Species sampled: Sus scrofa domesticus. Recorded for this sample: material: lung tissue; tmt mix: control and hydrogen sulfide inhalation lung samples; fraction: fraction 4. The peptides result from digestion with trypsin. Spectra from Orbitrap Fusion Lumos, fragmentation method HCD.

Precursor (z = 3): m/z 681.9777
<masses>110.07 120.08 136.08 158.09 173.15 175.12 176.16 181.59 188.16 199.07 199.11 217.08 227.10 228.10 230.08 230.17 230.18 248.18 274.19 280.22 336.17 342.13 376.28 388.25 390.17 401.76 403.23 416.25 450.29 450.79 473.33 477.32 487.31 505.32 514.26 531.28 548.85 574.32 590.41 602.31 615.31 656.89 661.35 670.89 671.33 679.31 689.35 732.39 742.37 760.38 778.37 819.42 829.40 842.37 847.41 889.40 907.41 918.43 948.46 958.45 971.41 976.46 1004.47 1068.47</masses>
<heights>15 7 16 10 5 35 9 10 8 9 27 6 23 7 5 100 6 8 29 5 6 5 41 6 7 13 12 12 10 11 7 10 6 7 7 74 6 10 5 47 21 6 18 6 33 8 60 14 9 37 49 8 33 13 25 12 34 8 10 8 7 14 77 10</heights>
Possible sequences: {"[+229.1629]-WDASASEPEYM[+15.9949]EEVR": "99%"}
Precursor error: +0.9 ppm
Explained intensity: 79%
Bond coverage: 13 of 14
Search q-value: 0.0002
Measured neutral mass: 2042.911 Da
Order not fixed by the main ion series: M11-E12
Identified fragments: Imm-Y 136.08 | y1-NH3 158.09 | y1 175.12 | internal SE-H2O 199.07 | internal EP-CO 199.11 | internal SE 217.08 | internal EP 227.10 | tag ion 230.17 | y2 274.19 | a1 388.25 | internal PEY 390.17 | y3 403.23 | b1 416.25 | y4-H2O 514.26 | b2 531.28 | a3 574.32 | b3 602.31 | y5-CH4SO 615.31 | a4 661.35 | b4-H2O 671.33 | y5 679.31 | b4 689.35 | a5 732.39 | b5-H2O 742.37 | b5 760.38 | y6-CH4SO 778.37 | a6 819.42 | b6-H2O 829.40 | y6 842.37 | b6 847.41 | y7-CH4SO 907.41 | a7 948.46 | b7-H2O 958.45 | y7 971.41 | b7 976.46 | y8-CH4SO 1004.47 | y8 1068.47